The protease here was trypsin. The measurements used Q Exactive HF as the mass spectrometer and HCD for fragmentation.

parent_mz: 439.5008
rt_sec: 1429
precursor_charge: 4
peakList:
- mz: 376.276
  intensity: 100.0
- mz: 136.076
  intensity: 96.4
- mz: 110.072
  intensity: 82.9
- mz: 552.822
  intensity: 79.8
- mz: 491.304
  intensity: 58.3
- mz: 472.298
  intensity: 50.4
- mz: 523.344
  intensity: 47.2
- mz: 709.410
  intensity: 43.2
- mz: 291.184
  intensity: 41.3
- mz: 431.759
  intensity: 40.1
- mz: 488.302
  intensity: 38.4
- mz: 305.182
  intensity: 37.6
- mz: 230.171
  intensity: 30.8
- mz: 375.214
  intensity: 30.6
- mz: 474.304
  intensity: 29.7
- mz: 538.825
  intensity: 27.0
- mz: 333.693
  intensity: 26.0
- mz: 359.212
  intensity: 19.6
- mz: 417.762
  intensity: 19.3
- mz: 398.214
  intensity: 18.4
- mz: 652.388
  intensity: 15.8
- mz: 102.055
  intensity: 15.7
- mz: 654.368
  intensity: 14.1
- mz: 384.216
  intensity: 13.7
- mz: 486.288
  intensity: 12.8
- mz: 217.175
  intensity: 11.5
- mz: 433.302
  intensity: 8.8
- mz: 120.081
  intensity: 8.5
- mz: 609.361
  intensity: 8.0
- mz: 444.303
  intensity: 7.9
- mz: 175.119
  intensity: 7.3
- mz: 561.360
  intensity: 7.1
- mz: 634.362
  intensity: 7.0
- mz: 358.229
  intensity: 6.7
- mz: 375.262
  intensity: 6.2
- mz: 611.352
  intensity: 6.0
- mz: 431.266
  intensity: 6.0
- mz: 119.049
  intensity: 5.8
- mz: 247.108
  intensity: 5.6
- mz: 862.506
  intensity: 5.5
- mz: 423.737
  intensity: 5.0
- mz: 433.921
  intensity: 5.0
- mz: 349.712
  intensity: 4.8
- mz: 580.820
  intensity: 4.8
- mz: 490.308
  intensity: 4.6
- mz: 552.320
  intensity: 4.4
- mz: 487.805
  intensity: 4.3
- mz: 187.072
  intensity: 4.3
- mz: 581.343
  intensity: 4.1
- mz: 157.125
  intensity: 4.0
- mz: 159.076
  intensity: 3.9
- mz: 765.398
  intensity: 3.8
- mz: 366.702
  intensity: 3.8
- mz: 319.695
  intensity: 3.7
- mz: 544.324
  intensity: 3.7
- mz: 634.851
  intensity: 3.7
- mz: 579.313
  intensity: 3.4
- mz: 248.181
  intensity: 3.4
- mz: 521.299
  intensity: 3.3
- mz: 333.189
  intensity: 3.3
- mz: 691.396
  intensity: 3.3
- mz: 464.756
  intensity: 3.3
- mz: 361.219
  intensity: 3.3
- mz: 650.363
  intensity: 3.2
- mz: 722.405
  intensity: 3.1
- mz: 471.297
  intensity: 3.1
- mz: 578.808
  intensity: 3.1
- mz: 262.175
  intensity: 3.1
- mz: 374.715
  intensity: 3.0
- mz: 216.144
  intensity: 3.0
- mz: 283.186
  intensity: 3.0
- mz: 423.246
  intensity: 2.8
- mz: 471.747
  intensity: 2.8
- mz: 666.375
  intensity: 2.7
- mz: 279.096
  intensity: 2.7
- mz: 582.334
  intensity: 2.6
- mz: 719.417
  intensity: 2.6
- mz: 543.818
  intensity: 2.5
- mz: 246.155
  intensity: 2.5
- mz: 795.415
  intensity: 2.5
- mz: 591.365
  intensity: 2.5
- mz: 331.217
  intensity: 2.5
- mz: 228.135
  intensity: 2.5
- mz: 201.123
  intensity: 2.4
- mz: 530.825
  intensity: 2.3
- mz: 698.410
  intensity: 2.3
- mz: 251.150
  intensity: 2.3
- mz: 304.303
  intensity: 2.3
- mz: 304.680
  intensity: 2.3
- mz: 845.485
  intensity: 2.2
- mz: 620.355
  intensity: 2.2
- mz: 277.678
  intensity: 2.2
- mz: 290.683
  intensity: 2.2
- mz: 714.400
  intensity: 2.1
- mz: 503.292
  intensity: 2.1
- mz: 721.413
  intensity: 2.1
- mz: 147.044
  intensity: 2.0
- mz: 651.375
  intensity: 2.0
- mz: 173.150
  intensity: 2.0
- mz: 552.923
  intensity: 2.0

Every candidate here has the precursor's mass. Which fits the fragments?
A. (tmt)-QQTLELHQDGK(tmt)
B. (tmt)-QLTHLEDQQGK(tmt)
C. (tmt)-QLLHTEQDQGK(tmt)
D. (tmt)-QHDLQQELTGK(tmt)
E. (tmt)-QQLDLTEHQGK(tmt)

The answer is E.

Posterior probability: 0.99
Fragment ions:
376.28,y1
433.30,y2
561.36,y3
698.41,y4
349.71,y4^2
464.76,y6^2
521.30,y7^2
578.81,y8^2
358.23,b1
486.29,b2
714.40,b4
544.32,y3-17
102.06,immonium E
110.07,immonium H
230.17,tag ion
579.31,y8^2 13C
Another precursor seems to contribute: (tmt)-ELHGEFK(tmt)/3 at m/z 439.92, with b2 472.30, y2 523.34, b3 609.36, y3 652.39, b4 666.38, y4 709.41, b5 795.42